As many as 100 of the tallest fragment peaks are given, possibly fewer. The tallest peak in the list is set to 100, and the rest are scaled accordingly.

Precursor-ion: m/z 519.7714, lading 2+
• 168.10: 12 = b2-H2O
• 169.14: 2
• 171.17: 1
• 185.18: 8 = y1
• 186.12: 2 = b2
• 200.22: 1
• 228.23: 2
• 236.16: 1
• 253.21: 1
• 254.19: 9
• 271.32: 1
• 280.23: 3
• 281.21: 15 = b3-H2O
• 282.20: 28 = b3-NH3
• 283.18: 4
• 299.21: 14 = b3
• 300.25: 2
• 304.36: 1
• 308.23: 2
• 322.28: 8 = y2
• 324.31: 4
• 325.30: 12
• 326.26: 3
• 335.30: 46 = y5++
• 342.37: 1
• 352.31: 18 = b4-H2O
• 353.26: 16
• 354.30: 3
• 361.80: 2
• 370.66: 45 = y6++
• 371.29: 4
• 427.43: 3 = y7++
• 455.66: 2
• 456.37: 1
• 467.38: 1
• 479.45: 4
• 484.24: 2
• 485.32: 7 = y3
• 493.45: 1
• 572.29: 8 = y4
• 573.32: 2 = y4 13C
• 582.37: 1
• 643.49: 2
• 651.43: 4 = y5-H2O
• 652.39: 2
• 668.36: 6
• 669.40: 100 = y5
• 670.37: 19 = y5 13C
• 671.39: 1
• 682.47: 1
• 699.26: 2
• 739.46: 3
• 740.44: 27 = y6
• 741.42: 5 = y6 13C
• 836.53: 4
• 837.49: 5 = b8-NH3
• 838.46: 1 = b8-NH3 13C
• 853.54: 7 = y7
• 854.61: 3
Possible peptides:
- QGLAPSYHR[+10.0083] (high, 99%)
PTMs: a heavy SILAC label on R9
Molecular formula: C39[13C]6H69N11[15N]4O13
Monoisotopic mass: 1037.5282 Da
Bond coverage: 7 of 8
Source protein: Nicotinamide/nicotinic acid mononucleotide adenylyltransferase 1 (NMA1, Q06178)
Species: Saccharomyces cerevisiae
Observed mass: 1037.528 Da
Order taken from the database: Q1-G2

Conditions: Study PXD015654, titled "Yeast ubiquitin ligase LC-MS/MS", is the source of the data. The sample comes from Saccharomyces cerevisiae. Recorded for this sample: material: cells; medium: synthetic complete medium (SILAC light/heavy); time: early logarithmic phase. Digest: trypsin. The peptide ions were fragmented by CID; the mass spectrometer was LTQ Orbitrap Velos. Fragment masses are of low resolution, good to about 0.5 m/z.